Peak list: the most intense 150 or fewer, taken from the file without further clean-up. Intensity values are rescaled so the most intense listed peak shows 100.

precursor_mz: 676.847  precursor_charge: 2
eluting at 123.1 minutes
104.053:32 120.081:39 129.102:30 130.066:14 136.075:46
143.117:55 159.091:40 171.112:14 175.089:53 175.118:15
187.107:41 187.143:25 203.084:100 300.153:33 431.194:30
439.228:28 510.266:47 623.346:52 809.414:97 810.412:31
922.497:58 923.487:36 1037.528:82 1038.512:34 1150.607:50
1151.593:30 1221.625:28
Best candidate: MALDIE(cam)IATYR [highly likely]
PTMs: carbamidomethylation on E6
Chemical formula: C59H97N15O19S
Theoretical neutral mass: 1351.6806 Da
Share of listed intensity explained: 66%
Assignments: y1 at 175.118; y3 at 439.228; y4 at 510.266; y5 at 623.346; y6 at 809.414; y7 at 922.497; y8 at 1037.528; y9 at 1150.607; b2 at 203.084; b4 at 431.194; a2 at 175.089; int. IE(cam) at 300.153; imm(M) at 104.053; imm(Y) at 136.075; y6 isotope at 810.412

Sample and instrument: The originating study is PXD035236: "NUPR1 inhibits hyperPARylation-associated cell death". Source species: Homo sapiens. Recorded for this sample: strain: MiaPaCa-2; material: cell lysate immunoprecipitate; genotype: Flag-NUPR1 overexpression; treatment: control (complete DMEM); time: 24 h; extract: anti-Flag immunoprecipitation. Protein digestion was performed with trypsin. Setup: Q Exactive Plus, HCD.